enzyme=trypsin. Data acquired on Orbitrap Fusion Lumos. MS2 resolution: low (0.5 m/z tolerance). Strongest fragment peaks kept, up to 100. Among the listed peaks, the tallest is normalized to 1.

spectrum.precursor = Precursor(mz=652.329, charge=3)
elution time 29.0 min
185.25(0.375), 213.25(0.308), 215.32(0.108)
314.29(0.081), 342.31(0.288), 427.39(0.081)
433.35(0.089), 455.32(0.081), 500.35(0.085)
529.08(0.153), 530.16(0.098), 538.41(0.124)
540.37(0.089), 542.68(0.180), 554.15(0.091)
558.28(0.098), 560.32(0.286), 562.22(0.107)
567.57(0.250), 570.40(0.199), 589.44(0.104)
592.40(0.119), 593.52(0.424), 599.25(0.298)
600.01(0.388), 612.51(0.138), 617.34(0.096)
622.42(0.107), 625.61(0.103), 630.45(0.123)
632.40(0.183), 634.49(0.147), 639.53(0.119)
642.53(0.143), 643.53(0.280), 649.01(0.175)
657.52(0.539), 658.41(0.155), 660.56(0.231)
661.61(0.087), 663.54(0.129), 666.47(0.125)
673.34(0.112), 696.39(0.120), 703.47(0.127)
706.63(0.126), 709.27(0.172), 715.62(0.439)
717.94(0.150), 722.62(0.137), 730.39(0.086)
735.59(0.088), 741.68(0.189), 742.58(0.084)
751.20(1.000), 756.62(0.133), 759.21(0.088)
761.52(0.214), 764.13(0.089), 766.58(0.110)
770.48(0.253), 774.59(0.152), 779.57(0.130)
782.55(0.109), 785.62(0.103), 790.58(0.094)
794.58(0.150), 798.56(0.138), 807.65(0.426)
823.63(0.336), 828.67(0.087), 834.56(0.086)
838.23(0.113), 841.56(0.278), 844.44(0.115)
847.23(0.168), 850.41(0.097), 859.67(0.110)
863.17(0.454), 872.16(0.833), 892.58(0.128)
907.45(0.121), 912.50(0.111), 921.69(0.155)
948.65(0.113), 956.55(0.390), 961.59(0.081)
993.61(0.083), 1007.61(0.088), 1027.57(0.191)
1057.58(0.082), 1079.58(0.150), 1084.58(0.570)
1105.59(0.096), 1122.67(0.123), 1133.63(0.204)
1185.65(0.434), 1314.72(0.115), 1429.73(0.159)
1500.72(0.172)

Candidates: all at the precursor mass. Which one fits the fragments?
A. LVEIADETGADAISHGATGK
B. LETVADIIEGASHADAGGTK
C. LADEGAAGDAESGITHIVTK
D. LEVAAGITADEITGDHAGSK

A, that is, LVEIADETGADAISHGATGK.

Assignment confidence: very strong
Fragment matches: 433.35 y5; 570.40 y6; 657.52 y7; 841.56 y9; 956.55 y10; 1027.57 y11; 1084.58 y12; 1314.72 y14; 1429.73 y15; 715.62 y15²⁺; 1500.72 y16; 751.20 y16²⁺; 807.65 y17²⁺; 872.16 y18²⁺; 921.69 y19²⁺; 213.25 b2; 342.31 b3; 455.32 b4; 500.35 b10²⁺; 790.58 b16²⁺; 863.17 y18-H2O²⁺; 185.25 a2; 314.29 a3; 593.52 y13²⁺ or b12²⁺; 770.48 y8 or b7; 1185.65 y13 or b12; 658.41 y7 iso1